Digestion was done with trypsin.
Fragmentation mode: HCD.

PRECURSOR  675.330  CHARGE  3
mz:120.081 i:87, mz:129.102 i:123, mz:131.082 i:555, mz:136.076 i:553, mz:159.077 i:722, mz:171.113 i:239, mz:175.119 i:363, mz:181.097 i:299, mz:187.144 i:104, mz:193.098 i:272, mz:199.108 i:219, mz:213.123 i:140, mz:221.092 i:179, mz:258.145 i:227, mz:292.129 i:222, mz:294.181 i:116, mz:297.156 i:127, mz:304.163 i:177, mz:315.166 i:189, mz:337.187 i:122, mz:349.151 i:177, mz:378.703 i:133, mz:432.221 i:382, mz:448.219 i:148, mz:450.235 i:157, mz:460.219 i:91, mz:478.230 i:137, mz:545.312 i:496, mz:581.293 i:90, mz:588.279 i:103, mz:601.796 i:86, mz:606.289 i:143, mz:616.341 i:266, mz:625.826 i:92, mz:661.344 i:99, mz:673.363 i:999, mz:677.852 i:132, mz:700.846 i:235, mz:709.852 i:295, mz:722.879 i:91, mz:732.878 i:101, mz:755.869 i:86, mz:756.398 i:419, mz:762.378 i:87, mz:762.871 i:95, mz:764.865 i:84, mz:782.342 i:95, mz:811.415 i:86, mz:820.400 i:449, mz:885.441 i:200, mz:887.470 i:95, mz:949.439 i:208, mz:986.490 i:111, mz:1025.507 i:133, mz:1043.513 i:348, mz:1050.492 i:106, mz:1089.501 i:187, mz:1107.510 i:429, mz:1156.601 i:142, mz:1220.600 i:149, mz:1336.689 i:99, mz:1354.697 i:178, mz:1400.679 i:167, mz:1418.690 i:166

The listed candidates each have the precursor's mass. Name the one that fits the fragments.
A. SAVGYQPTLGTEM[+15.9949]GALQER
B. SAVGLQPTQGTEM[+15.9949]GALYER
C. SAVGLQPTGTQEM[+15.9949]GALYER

A
b and y ions matched in the spectrum: 18 for A, 5 for B and 6 for C.

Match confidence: 99%
Labelled peaks: 673.363 [y6], 159.077 [b2], 131.082 [a2], 136.076 [immonium Y], 820.400 [y7], 1107.510 [y10], 756.398 [y7-CH4SO], 432.221 [y3], 175.119 [y1], 1043.513 [y10-CH4SO], 181.097 [int PT-H2O], 709.852 [y13++], 193.098 [int GY-CO], 616.341 [y5], 171.113 [int AV], 700.846 [y13-H2O++], 258.145 [b3], 292.129 [int YQ], 199.108 [int PT], 949.439 [y8], 885.441 [y8-CH4SO], 315.166 [b4], 1089.501 [y10-H2O], 221.092 [int GY], 1354.697 [y13-CH4SO], 349.151 [int GYQ], 304.163 [y2], 1400.679 [y13-H2O], 1418.690 [y13], 450.235 [a5], 1220.600 [y11], 448.219 [int VGYQ], 606.289 [b6], 1156.601 [y11-CH4SO], 478.230 [b5], 677.852 [y13-CH4SO++], 297.156 [b4-H2O], 337.187 [y6++], 986.490 [y9-CH4SO], 1050.492 [y9], 588.279 [b6-H2O], 460.219 [b5-H2O], 601.796 [y11-H2O++]